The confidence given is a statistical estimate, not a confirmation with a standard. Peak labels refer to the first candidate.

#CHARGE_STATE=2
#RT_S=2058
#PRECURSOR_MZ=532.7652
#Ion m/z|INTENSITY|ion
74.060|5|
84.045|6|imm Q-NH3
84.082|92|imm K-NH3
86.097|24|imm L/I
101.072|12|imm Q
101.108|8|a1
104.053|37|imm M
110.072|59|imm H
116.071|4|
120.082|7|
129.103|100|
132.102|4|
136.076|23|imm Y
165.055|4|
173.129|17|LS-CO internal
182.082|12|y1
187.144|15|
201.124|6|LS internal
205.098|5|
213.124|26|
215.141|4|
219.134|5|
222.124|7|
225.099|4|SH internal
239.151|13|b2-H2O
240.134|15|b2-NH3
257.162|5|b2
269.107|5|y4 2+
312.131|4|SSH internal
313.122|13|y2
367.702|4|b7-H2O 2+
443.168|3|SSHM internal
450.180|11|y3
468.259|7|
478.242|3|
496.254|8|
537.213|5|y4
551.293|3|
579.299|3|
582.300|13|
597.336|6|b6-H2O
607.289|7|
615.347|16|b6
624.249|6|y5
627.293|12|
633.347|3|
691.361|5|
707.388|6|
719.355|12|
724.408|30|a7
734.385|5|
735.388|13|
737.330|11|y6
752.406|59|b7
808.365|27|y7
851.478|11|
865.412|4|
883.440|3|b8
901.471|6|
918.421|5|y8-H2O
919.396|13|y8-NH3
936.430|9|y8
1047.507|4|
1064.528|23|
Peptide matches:
  KQALSSHMY (very high, 99%)
Modified residues: none | Molecular formula: C46H73N13O14S | Calculated mass: 1063.5121 Da | Precursor mass error: +3.5 ppm | Share of listed intensity explained: 63% | Bond coverage: 8 of 8 | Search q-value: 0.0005 | Source protein: Mitotic checkpoint serine/threonine-protein kinase BUB1 (BUB1, O43683) | Species: Homo sapiens | Precursor neutral mass: 1063.516 Da | Order not shown by the fragments: none

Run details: The sample originates from Homo sapiens. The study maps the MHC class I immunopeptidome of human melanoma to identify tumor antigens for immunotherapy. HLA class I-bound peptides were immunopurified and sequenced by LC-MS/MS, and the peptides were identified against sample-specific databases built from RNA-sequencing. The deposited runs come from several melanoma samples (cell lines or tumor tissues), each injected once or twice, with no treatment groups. Sample details: extract: MHC class I immunoprecipitated peptides. The peptides were analyzed without enzymatic digestion. Instrument = orbitrap.